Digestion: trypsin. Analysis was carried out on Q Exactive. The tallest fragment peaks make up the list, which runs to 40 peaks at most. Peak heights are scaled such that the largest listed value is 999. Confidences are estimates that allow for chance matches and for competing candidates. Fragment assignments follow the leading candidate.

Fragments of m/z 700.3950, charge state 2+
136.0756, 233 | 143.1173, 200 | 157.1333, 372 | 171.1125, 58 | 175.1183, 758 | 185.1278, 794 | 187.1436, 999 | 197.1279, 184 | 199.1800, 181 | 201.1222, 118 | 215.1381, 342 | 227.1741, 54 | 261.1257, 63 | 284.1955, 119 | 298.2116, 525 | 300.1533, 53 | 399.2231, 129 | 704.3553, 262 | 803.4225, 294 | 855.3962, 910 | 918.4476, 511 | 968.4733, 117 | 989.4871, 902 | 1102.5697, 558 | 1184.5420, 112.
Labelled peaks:
- y1 +R, 175.1183
- y6, 704.3553
- y7 +V, 803.4225
- y8 +N(+0.98), 918.4476
- y9 +A, 989.4871
- y10 +L, 1102.5697
- b2 +AL, 185.1278
- b3 +L, 298.2116
- a2, 157.1333
- LL-CO internal, 199.1800
- LL internal, 227.1741
- LAN(+0.98) internal, 300.1533
- LAN(+0.98)V internal, 399.2231
Peptide matches:
#1 ALLLAN(+0.98)VVETAER | 0.99
PTMs: deamidation on N6 | Chemical formula: C61H106N16O21 | Intensity explained: 61% | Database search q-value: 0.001 | Neutral mass: 1398.775 Da